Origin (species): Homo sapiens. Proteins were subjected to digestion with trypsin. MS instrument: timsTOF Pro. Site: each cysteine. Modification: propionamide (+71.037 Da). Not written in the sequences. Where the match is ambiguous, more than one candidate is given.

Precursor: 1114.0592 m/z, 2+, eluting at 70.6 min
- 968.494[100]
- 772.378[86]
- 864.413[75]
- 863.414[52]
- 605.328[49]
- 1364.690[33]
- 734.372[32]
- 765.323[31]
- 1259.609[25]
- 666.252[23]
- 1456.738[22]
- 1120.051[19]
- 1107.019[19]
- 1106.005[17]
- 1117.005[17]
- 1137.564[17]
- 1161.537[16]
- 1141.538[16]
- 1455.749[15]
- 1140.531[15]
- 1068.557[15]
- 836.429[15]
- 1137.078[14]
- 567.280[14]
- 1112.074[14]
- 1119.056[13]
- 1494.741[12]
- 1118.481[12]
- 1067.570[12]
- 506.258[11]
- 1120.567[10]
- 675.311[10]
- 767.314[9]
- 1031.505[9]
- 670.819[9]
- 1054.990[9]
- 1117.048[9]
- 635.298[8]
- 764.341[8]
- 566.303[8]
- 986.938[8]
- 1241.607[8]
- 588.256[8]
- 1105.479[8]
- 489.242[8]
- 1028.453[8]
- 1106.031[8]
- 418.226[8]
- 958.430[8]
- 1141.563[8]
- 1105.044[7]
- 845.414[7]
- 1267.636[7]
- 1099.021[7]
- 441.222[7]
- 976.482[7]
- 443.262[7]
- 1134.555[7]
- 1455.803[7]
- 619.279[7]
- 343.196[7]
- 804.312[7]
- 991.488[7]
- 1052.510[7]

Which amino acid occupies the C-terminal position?
Residue: arginine (R).

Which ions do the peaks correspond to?
418.226: y3 +GWR | 675.311: y5 +EQ | 772.378: y6 +P | 968.494: y8 +PV | 1067.570: y9 +V | 1267.636: y11 +AE | 1364.690: y12 +P | 506.258: b5 | 605.328: b6 +V | 734.372: b7 +E | 863.414: b8 +E | 1031.505: b10 +PA | 1259.609: b12 +EV | 1455.749: b14 +PV | 845.414: b8-18 | 1241.607: b12-18 | 1105.044: precursor-18^2

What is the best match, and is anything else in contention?
IYTGAVEEPAEVPVPEQGWR
Confidence: 99%
Runners-up: none

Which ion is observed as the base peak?
It is y8 at m/z 968.494: the last 8 residues (PVPEQGWR), charge 1+.